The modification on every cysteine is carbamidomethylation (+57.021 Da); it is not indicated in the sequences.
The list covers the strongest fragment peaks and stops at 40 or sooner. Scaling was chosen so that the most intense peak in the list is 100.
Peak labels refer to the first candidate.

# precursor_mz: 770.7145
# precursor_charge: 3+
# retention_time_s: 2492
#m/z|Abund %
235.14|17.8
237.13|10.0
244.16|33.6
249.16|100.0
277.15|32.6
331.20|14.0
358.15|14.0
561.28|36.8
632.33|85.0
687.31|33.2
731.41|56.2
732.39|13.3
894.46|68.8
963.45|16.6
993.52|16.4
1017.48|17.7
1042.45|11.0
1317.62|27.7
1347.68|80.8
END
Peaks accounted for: int. HV 237.13, y2 244.16, a2 249.16, b2 277.15, y3 331.20, int. GYH 358.15, y5 561.28, y6 632.33, y8 894.46, b8 963.45, y9 993.52, y19^2+ 1017.48, b12 1317.62, y13 1347.68
Peptide call: LYTEGYHVPAGEVYVATESPK
How sure: highly likely, 90%
Other contenders: -
Chemical formula: C106H156N24O34; Monoisotopic mass: 2309.1216 Da; Bonds covered: 8 of 20; Measured neutral mass: 2309.122 Da; Order taken from the database: L1-Y2, T3-V8, P9-E12, Y14-V15, T17-E18, P20-K21

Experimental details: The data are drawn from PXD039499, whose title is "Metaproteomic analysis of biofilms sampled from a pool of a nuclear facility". Sample details: organism: biofilm bacterial community (Sphingomonas, Caulobacter, Acidovorax); material: biofilm scraped from pool wall; setting: storage pool for radioactive materials in a nuclear facility. Digestion: trypsin. Instrument: Q Exactive HF.